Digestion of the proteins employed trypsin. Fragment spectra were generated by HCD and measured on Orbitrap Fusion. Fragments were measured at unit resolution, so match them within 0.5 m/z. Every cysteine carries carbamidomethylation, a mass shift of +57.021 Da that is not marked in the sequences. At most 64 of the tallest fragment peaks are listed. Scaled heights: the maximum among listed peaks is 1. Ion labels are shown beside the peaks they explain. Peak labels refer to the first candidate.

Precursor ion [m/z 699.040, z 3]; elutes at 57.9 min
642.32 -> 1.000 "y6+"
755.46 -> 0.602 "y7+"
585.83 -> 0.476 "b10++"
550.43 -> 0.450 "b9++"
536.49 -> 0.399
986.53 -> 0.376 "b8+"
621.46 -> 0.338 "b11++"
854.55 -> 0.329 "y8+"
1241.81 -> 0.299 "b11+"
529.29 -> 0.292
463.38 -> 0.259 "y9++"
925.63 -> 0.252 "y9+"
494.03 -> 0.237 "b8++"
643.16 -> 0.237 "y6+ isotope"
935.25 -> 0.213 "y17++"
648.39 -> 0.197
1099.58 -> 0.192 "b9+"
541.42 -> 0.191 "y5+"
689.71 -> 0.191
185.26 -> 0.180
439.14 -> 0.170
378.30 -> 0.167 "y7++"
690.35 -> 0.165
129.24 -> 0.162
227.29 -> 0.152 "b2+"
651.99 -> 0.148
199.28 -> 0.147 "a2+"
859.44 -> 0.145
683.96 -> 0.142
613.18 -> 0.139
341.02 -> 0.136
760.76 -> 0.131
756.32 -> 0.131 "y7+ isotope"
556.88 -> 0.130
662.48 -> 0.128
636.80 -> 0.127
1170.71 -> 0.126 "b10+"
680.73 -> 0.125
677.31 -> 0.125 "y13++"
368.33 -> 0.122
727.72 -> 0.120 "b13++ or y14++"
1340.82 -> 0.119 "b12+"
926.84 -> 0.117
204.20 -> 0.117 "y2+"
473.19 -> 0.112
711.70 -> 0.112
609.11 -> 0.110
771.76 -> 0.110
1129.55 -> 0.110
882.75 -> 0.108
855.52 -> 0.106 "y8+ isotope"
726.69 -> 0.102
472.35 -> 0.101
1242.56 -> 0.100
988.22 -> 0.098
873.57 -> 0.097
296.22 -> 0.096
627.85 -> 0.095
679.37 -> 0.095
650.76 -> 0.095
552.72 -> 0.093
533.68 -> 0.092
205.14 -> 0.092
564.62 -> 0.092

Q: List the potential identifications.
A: ILEERTDELAAVITAEHGK
ID confidence: 99%

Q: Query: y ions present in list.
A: y2, y5, y6, y7, y8, y9, y13 and y17.

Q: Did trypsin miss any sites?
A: Cleavage did not occur after R5; the total is 1.